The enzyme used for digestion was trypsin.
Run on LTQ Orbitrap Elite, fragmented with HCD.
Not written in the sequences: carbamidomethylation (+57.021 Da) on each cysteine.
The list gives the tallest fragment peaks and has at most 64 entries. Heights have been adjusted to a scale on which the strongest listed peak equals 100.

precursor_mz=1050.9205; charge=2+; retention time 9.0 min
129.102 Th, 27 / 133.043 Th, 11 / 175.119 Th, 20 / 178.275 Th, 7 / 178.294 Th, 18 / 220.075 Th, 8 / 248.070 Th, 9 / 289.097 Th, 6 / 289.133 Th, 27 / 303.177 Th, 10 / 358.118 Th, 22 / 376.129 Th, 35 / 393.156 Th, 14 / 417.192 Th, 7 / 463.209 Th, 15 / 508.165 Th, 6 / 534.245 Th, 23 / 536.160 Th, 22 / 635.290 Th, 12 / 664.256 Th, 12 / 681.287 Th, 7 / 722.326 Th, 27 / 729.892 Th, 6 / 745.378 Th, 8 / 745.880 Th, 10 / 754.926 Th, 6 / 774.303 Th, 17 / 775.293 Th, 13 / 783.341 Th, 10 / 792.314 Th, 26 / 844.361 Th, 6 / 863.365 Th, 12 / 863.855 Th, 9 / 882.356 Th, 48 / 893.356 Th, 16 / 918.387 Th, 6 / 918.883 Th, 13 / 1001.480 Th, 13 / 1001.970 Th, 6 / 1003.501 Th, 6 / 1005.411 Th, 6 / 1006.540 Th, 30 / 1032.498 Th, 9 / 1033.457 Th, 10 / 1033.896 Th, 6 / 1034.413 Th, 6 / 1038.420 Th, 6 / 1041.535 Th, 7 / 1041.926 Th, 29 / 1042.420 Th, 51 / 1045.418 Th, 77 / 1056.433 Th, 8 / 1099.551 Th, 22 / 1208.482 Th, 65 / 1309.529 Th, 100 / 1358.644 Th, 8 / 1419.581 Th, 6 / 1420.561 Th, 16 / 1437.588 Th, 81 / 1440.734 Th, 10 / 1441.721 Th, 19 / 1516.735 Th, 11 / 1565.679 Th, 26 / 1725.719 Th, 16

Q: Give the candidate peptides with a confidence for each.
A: CSQCKQTYYCSTACQR - almost certain

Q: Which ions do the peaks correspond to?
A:
m/z 133.043: a1
m/z 175.119: y1
m/z 220.075: a2
m/z 248.070: b2
m/z 289.097: internal QC
m/z 289.133: internal CK
m/z 303.177: y2
m/z 358.118: b3-H2O
m/z 376.129: b3
m/z 417.192: internal QCK
m/z 463.209: y3
m/z 508.165: a4
m/z 534.245: y4
m/z 536.160: b4
m/z 635.290: y5
m/z 664.256: b5
m/z 722.326: y6
m/z 774.303: b6-H2O
m/z 775.293: b6-NH3
m/z 783.341: y12 2+
m/z 792.314: b6
m/z 863.365: y13 2+
m/z 882.356: y7
m/z 893.356: b7
m/z 918.387: y14-H2O 2+
m/z 918.883: y14-NH3 2+
m/z 1038.420: b8-H2O
m/z 1041.926: p-H2O 2+
m/z 1042.420: p-H2O 2+ isotope
m/z 1045.418: y8
m/z 1056.433: b8
m/z 1208.482: y9
m/z 1309.529: y10
m/z 1419.581: y11-H2O
m/z 1420.561: y11-NH3
m/z 1437.588: y11
m/z 1565.679: y12
m/z 1725.719: y13

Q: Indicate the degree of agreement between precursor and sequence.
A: Against the calculated m/z of 1050.9214, the error is -0.8 ppm.

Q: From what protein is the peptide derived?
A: Tudor domain-containing protein 1 (Tdrd1, Q99MV1), residues 174 to 189.

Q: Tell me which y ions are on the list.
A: y1, y2, y3, y4, y5, y6, y7, y8, y9, y10, y11, y12 and y13.